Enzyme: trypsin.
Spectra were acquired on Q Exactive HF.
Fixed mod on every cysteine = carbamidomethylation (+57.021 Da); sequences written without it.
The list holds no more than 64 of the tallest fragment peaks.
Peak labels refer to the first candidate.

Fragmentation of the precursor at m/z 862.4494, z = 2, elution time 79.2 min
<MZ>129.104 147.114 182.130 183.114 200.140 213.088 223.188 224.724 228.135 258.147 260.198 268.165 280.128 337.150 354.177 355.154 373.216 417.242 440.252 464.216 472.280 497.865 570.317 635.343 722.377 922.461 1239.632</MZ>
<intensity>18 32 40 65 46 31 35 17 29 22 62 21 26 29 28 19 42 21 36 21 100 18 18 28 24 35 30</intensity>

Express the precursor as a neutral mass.
The neutral mass is 1722.884 Da, from (m/z − 1.00728) × 2.

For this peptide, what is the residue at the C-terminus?
K, lysine.

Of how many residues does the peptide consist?
The peptide is 16 residues long.

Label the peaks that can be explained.
* 147.114 = y1
* 260.198 = y2
* 472.280 = y4
* 635.343 = y5
* 722.377 = y6
* 922.461 = y8
* 1239.632 = y11
* 228.135 = b2
* 129.104 = y1-H2O
* 354.177 = b4-H2O
* 200.140 = a2
* 213.088 = internal-PD
* 258.147 = internal-SGI

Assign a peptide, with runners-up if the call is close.
QVSGIFAVAESYPDLK 99%

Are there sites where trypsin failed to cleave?
Zero.

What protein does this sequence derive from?
LemA protein (lemA, A0A0H2ZNX9, Streptococcus pneumoniae), residues 95 to 110.

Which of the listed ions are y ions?
y1, y2, y4, y5, y6, y8 and y11.